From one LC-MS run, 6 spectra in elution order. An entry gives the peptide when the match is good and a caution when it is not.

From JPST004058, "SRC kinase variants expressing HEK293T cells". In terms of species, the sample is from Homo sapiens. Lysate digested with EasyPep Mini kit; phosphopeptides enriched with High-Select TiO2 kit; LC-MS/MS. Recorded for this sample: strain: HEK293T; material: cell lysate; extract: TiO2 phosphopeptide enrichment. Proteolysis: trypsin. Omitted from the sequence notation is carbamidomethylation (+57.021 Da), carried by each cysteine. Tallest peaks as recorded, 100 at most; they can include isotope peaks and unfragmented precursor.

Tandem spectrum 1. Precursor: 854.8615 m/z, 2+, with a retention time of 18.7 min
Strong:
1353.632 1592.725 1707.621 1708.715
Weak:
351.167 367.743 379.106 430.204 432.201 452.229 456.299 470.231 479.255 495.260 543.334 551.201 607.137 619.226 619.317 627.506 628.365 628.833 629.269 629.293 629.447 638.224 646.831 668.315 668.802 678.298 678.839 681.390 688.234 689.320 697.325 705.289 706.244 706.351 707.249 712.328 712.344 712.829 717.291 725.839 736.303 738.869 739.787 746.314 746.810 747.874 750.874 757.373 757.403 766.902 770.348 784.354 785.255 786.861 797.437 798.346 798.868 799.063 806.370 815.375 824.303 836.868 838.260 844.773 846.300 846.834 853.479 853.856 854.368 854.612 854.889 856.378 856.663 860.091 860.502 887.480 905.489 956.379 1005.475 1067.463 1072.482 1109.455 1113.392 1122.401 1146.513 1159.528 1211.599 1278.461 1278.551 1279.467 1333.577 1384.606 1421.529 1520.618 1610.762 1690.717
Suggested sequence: TSS[Phospho]PPSS[Phospho]PQHSPALR (0.40) / TSSPPS[Phospho]S[Phospho]PQHSPALR (0.20) / TSS[Phospho]PPSSPQHS[Phospho]PALR (0.05) / TSS[Phospho]PPS[Phospho]SPQHSPALR (0.05)
Too few site-determining ions to place the modification firmly.
Peaks accounted for for the first candidate: 456.299 (y4), 543.334 (y5), 905.489 (y8), 1072.482 (y9), 1159.528 (y10), 1353.632 (y12), 1520.618 (y13), 1421.529 (b13), 887.480 (y8-H2O), 668.315 (y12-H2O++), 668.802 (y12-NH3++), 706.244 (b7-H3PO4), 1708.715 (precursor)

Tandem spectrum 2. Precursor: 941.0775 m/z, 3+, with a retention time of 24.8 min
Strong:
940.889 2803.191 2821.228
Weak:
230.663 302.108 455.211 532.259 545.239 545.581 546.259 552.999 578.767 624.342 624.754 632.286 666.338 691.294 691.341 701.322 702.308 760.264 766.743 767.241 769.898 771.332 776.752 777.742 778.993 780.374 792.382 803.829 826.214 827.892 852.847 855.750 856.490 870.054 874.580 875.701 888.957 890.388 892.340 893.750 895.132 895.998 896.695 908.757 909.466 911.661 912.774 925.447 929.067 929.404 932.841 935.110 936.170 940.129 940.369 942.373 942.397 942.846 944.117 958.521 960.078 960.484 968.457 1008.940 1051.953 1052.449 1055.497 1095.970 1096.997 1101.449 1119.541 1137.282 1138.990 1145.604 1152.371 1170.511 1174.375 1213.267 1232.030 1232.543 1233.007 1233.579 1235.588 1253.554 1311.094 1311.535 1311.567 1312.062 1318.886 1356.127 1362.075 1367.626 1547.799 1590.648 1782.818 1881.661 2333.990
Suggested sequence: VTGTEGSSSTLVDY[Phospho]TSTSSTGGS[Phospho]PVRK (0.35) / VTGTEGSSS[Phospho]TLVDYTSTSSTGGS[Phospho]PVRK (0.20) / VTGTEGSSST[Phospho]LVDYTSTSSTGGS[Phospho]PVRK (0.10) / VTGTEGSSSTLVDYT[Phospho]STSSTGGS[Phospho]PVRK (0.10)
Too few site-determining ions to place the modification firmly.
Peaks accounted for for the first candidate: 666.338 (y5), 780.374 (y7), 968.457 (y9), 1055.497 (y10), 578.767 (y11++), 1051.953 (y19++), 1138.990 (y21++), 2333.990 (y22), 1232.030 (y23++), 632.286 (b7), 1119.541 (b12), 1145.604 (y12-H3PO4), 1233.579 (y24-H3PO4++), 701.322 (b8-H2O), 2821.228 (precursor), 1052.449 (y19++ 13C)

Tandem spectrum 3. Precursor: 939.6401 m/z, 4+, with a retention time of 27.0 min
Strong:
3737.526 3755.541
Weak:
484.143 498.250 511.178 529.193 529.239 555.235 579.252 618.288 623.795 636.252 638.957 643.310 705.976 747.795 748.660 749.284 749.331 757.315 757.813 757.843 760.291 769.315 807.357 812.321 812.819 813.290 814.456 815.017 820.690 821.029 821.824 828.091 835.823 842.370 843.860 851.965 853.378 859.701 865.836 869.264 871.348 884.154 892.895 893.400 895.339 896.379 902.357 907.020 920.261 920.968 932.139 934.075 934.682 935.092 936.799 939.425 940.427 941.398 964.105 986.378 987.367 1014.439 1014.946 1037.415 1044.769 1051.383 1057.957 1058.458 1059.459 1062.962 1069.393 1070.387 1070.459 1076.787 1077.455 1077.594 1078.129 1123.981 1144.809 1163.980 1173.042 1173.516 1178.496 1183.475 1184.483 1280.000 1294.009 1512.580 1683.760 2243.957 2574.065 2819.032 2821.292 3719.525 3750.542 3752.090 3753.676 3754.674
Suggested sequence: DPDSNPY[Phospho]SLLDNTESDQTADTDASESHHSTNRR (0.85)
Precursor mass error: +1.6 ppm
Peaks accounted for: 749.331 (y13++), 1683.760 (y15), 842.370 (y15++), 892.895 (y16++), 1014.439 (y18++), 1057.957 (y19++), 2243.957 (y20), 748.660 (y20+++), 2574.065 (y23), 896.379 (y24+++), 934.075 (y25+++), 529.193 (b5), 869.264 (b7), 1069.393 (b9), 1512.580 (b13), 1163.980 (y21-H2O++), 511.178 (b5-H2O), 1051.383 (b9-H2O), 3755.541 (precursor), 893.400 (y16++ 13C), 1014.946 (y18++ 13C), 1058.458 (y19++ 13C)

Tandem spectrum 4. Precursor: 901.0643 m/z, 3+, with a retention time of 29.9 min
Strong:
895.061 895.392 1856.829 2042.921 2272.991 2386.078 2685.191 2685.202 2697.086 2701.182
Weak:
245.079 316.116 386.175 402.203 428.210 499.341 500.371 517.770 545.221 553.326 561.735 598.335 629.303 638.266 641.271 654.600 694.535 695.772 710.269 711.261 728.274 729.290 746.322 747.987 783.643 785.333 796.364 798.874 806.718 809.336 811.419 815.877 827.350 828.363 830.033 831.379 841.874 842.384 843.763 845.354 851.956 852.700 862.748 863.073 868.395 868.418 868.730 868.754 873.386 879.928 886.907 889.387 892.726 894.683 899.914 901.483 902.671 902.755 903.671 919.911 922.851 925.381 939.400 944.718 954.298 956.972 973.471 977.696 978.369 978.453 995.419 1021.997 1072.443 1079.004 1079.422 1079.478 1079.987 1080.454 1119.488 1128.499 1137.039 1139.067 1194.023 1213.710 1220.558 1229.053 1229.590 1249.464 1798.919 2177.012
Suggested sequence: EDALDDSVSSSSVHAS[Phospho]PLASS[Phospho]PVRK (0.50) / EDALDDSVSSSSVHAS[Phospho]PLAS[Phospho]SPVRK (0.15) / EDALDDSVSSSS[Phospho]VHASPLASS[Phospho]PVRK (0.10)
Too few site-determining ions to place the modification firmly.
Peaks accounted for for the first candidate: 499.341 (y4), 517.770 (y9++), 841.874 (y15++), 1856.829 (y17), 978.453 (y18++), 2042.921 (y19), 1079.478 (y20++), 2272.991 (y21), 2386.078 (y22), 1229.053 (y23++), 245.079 (b2), 316.116 (b3), 845.354 (b8), 939.400 (b18++), 879.928 (y17-H3PO4++), 919.911 (y17-H2O++), 1128.499 (y21-NH3++), 1220.558 (y23-NH3++), 728.274 (b7-H2O), 827.350 (b8-H2O), 785.333 (b16-H3PO4++), 868.395 (precursor-H3PO4+++), 895.061 (precursor-H2O+++), 895.392 (precursor-NH3+++), 2701.182 (precursor), 868.730 (precursor-H3PO4+++ 13C)

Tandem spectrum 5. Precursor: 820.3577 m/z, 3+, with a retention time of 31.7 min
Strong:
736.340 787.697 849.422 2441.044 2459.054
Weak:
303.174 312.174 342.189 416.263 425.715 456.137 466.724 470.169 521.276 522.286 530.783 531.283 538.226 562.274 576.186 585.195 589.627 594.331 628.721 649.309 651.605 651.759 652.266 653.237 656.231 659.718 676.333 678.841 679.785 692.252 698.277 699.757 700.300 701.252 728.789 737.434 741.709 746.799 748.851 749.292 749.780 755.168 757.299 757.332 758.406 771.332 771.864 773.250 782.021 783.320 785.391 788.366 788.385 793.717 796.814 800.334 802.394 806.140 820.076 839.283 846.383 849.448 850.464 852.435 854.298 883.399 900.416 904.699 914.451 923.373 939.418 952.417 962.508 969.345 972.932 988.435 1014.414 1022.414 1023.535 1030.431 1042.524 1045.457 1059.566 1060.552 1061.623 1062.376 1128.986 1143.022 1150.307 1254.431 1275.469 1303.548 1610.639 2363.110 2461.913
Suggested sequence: SSKLS[Phospho]DTTEY[Phospho]QPILSSYSHR (0.70) / S[Phospho]SKLSDTTEY[Phospho]QPILSSYSHR (0.15) / SS[Phospho]KLSDTTEY[Phospho]QPILSSYSHR (0.05)
Too few site-determining ions to place the modification firmly.
Peaks accounted for for the first candidate: 312.174 (y2), 562.274 (y4), 649.309 (y5), 736.340 (y6), 849.422 (y7), 962.508 (y8), 1059.566 (y9), 1022.414 (y16++), 698.277 (b6), 749.292 (b12++), 1610.639 (b13), 1042.524 (y9-NH3), 521.276 (y9-H2O++), 802.394 (b8-H3PO4), 1254.431 (b10-H2O), 651.759 (b11-H3PO4++), 692.252 (b11-NH3++), 700.300 (b12-H3PO4++), 796.814 (b13-H2O++), 900.416 (b16-H3PO4++), 787.697 (precursor-H3PO4+++), 2459.054 (precursor), 652.266 (b11-H3PO4++ 13C)

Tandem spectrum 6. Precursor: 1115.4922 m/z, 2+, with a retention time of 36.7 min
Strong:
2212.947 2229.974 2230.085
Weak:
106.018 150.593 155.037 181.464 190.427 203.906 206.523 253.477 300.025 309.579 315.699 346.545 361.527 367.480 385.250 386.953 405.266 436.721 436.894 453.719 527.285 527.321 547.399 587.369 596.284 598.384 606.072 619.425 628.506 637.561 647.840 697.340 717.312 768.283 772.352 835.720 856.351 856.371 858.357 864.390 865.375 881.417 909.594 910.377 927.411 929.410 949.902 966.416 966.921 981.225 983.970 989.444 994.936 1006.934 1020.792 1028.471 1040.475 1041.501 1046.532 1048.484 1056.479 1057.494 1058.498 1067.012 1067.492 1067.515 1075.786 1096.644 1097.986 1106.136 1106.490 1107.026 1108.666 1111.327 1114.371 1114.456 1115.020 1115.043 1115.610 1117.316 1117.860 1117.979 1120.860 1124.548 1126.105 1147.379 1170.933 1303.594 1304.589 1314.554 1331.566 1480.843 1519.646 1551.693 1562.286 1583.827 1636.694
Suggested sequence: EIGINEDQFQEACTS[Phospho]PLAK (0.50) / EIGINEDQFQEACT[Phospho]SPLAK (0.05)
Too few site-determining ions to place the modification firmly.
Peaks accounted for for the first candidate: 856.371 (y7), 927.411 (y8), 1331.566 (y11), 527.285 (b5), 1303.594 (b11), 910.377 (y8-NH3), 1314.554 (y11-NH3), 881.417 (b8-H2O), 1028.471 (b9-H2O), 1106.490 (precursor-H2O++), 1304.589 (b11 13C)